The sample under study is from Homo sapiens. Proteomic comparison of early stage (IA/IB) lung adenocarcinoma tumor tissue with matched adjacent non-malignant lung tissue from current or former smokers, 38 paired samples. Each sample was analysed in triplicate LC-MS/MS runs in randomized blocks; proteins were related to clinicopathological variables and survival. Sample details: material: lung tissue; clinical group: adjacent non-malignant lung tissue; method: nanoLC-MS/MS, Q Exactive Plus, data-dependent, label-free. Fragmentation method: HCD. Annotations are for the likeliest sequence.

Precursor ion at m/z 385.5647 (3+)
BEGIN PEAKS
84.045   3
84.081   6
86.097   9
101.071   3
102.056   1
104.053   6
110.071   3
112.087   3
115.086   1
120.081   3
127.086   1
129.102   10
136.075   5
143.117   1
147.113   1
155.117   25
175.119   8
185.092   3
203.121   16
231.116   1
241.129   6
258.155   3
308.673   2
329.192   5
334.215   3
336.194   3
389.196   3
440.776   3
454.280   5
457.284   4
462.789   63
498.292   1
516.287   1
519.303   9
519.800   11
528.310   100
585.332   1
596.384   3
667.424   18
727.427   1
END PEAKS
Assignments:
175.119 → y1 +R
329.192 → y3 +GP
457.284 → y4 +K
667.424 → y6 +PI
334.215 → y6 2+
462.789 → y8 2+ +TR
528.310 → y9 2+ +M
231.116 → b2 +VM
454.280 → y8-NH3 2+
519.303 → y9-H2O 2+
519.800 → y9-NH3 2+
203.121 → a2
258.155 → int. TR
389.196 → int. MTR
84.081 → imm. K-NH3
86.097 → imm. L/I
104.053 → imm. M
112.087 → imm. R-NH3
ID: VMTRPIKGPR [99%]
PTMs: none; Elemental formula: C50H91N17O12S; Cleavages seen: 6 of 9; From protein: Fibulin-5 (FBLN5, Q9UBX5); Residues: 405-414; Protein's organism: Homo sapiens; Residues the ladder does not order: T3-R4, P5-I6, G8-P9